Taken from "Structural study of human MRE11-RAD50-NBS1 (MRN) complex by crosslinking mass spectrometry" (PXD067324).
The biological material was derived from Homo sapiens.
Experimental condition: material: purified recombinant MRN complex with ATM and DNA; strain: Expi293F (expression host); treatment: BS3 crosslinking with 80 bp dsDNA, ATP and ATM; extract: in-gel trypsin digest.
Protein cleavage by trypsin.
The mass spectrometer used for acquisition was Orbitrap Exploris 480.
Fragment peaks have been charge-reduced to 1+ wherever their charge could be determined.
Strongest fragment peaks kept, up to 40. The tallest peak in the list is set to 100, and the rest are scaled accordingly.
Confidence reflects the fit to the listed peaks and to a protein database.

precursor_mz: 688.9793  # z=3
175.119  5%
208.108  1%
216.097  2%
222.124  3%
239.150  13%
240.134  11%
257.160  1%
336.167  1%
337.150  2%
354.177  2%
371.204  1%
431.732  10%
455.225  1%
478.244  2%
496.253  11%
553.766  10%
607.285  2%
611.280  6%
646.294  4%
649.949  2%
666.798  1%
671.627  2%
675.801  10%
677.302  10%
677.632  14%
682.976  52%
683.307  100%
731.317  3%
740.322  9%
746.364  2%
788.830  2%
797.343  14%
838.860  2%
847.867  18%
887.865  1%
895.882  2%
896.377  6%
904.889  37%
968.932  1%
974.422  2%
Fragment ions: y1 175.119, y4 478.244, y5 607.285, y7^2 431.732, y8^2 496.253, y9^2 553.766, y10^2 611.280, y11^2 675.801, y12^2 740.322, y13^2 797.343, y14^2 847.867, y15^2 904.889, y16^2 968.932, y16^3 646.294, b2 257.160, b3 371.204, y6-17 746.364, y11-18^2 666.798, y12-18^2 731.317, y13-17^2 788.830, y14-18^2 838.860, y15-18^2 895.882, y15-17^2 896.377, b2-18 239.150, b2-17 240.134, b3-17 354.177, b4-17 455.225, prec-18^3 682.976, prec-17^3 683.307, int(NT) 216.097
Proposed sequence: QKNTNEEDDEVREAMTR
Estimated confidence: 99%
PTMs: none; Molecular formula: C80H133N27O35S; Precursor mass error: -0.8 ppm; Intensity explained: 90%; Bonds covered: 13 of 16; Protein's organism: Homo sapiens; Neutral mass: 2063.916 Da; Order not shown by the fragments: V11-R12, A14-T16